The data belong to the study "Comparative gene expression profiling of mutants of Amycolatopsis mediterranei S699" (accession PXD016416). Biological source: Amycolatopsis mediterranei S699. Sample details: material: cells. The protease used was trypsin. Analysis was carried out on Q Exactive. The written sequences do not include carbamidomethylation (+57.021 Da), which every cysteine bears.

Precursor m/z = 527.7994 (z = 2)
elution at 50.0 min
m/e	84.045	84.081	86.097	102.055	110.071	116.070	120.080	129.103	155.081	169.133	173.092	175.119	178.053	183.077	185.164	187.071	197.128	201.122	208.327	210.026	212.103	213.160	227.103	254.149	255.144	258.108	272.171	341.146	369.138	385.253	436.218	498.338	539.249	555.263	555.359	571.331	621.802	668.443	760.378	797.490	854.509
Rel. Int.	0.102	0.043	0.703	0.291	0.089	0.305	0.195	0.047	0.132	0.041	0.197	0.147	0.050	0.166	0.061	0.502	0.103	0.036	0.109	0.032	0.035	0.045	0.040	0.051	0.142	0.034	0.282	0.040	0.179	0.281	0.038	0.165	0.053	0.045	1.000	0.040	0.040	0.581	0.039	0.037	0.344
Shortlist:
#1 EAGELGLLPR	0.99
Molecular formula: C46H79N13O15
Intensity explained: 76%
Cleavages seen: 8 of 9
Protein match: dTDP-4-dehydrorhamnose 3,5-epimerase (RAM_03270, A0A9R0U629)
Location: 185-194
Neutral mass: 1053.584 Da
Peaks accounted for: 84.045 [immonium E-H2O]; 86.097 [immonium L/I]; 102.055 [a1]; 173.092 [a2]; 175.119 [y1]; 183.077 [b2-H2O]; 187.071 [internal-GE]; 255.144 [y2-NH3]; 258.108 [b3]; 272.171 [y2]; 369.138 [b4-H2O]; 385.253 [y3]; 498.338 [y4]; 539.249 [b6-H2O]; 555.359 [y5]; 668.443 [y6]; 797.490 [y7]; 854.509 [y8]